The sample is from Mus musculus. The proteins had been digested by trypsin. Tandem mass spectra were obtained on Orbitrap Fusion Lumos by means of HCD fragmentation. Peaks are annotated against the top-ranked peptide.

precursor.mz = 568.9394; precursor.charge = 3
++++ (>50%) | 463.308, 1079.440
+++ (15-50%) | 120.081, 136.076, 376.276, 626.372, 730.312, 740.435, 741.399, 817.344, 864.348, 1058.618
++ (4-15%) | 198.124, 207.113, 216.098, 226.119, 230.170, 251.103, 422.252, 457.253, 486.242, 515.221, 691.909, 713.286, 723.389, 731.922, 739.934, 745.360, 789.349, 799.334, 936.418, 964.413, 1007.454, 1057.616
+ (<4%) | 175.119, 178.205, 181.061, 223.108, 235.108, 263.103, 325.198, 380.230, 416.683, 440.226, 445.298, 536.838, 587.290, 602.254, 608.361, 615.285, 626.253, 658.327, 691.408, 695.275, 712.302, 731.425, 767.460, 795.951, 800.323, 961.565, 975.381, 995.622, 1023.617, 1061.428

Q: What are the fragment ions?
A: {"y1 +K[TMT6plex]": 376.28, "y2 +S": 463.31, "y3 +Y": 626.37, "y4 +D": 741.40, "y10++": 745.36, "b2 +SQ": 216.10, "b4 +NR": 486.24, "b5 +E": 615.29, "b6 +D": 730.31, "b7 +S": 817.34, "b8 +F": 964.41, "b9 +D": 1079.44, "y2-H2O": 445.30, "y3-H2O": 608.36, "y4-H2O": 723.39, "b6-H2O": 712.30, "b6-NH3": 713.29, "b7-H2O": 799.33, "b7-NH3": 800.32, "b9-H2O": 1061.43, "a5": 587.29, "a7": 789.35, "a8": 936.42, "internal SF-CO": 207.11, "internal YS-CO": 223.11, "internal SF": 235.11, "internal YS": 251.10, "internal FD": 263.10, "internal NRED": 515.22, "imm. F": 120.08, "imm. Y": 136.08, "whole tag": 230.17}

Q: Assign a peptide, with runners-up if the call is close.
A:
* SQNREDSFDYSK[TMT6plex], 99%

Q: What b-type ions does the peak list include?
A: b2, b4, b5, b6, b7, b8 and b9.